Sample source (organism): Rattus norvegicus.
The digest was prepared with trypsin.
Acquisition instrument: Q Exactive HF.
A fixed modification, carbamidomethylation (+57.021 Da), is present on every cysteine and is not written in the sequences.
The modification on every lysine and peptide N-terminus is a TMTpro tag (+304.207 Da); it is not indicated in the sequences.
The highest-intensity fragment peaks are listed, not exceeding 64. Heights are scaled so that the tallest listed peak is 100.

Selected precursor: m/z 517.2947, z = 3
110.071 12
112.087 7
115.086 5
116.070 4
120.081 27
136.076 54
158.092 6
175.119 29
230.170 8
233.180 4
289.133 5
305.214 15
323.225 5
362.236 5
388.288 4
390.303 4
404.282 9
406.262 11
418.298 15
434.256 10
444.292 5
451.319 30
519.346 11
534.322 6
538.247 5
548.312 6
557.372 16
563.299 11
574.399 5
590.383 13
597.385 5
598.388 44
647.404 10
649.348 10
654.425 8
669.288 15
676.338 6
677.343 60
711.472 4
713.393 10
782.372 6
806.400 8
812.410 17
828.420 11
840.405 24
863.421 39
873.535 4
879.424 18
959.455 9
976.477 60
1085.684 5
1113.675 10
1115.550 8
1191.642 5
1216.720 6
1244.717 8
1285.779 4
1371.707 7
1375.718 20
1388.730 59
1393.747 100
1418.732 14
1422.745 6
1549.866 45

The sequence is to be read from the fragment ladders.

A neutral mass of 1548.862 Da follows from the precursor at m/z 517.2947 with charge 3+.

y ladder, read from the C-terminal end, beginning with water plus a proton (19.018):
y1 175.119: +156.101 = R
y? 538.247: +363.128 = residues not identified by this step
y? 669.288: +131.041 = M
y? 782.372: +113.084 = L/I
y? 879.424: +97.052 = P
y? 976.477: +97.053 = P
Gap from the last y ion to MH+: 573.39 = a gap that could be L/I + R, after taking off the terminal +304.21

With a proton (1.007) as the starting point, the b ladder from the N-terminus reads:
b1 418.298: +417.291 = L/I with the terminal +304.21
b2 574.399: +156.101 = R
b? 1113.675: +539.276 = residues not identified by this step
b? 1244.717: +131.042 = M
Remainder from the last b ion to MH+ minus water: 287.14 = a gap that could be M + R, or T + W

Between the cleavages of b 1113.675 and y 538.247, by the precursor mass: 101.05 = T
Between the cleavages of b 1244.717 and y 175.119, by the precursor mass: 131.04 = M

Peptide: LRPPIMTMMR | calculated mass: 1548.863 Da. Caveat: nothing in these steps tells L from I.

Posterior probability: 0.99
Explained peaks: [(112.087, "imm. R-NH3"), (158.092, "y1-NH3"), (175.119, "y1"), (289.133, "y2-NH3"), (305.214, "tag ion"), (390.303, "a1"), (418.298, "b1"), (538.247, "y4"), (557.372, "b2-NH3"), (574.399, "b2"), (654.425, "b3-NH3"), (669.288, "y5"), (782.372, "y6"), (879.424, "y7"), (959.455, "y8-NH3"), (976.477, "y8"), (1085.684, "a7"), (1113.675, "b7"), (1115.550, "y9-NH3"), (1216.720, "a8"), (1244.717, "b8"), (1549.866, "precursor")]